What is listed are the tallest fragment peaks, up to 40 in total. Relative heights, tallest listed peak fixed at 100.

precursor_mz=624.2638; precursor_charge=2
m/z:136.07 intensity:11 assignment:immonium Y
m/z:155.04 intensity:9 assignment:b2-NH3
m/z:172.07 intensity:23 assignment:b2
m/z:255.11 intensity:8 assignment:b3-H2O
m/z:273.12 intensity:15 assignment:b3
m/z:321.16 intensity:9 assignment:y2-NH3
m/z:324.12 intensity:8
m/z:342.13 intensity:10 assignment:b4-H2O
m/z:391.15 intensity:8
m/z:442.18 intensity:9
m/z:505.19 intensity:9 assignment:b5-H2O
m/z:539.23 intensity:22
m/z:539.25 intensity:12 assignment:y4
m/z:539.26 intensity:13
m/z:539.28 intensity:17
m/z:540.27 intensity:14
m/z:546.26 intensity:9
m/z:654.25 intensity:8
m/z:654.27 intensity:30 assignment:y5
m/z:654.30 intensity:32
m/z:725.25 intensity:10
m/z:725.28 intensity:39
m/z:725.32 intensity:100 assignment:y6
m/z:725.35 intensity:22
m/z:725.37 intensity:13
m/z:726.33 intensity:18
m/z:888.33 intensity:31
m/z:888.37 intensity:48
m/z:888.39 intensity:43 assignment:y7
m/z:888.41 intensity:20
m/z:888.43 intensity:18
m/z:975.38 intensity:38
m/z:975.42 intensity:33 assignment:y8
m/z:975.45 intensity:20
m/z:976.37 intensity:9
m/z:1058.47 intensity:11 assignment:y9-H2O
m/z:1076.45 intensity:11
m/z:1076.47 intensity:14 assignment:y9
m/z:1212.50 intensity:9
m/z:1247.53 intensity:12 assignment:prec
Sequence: GNTSYADSNYR (99%)
PTMs: none
Formula: C51H74N16O21
Theoretical neutral mass: 1246.5214 Da
Precursor mass error: -6.7 ppm
Share of listed intensity explained: 44%
Cleavages seen: 6 of 10
Taxon: Limosilactobacillus reuteri
Stretches of unproven order: G1-N2, S8-R11

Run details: Recorded for this sample: organism: Lactobacillus reuteri; strain: ATCC 23272; material: cell pellet; time: 60 h growth; medium: MRS broth, anaerobic. The digest was prepared with trypsin. The instrument in this experiment was TripleTOF 5600.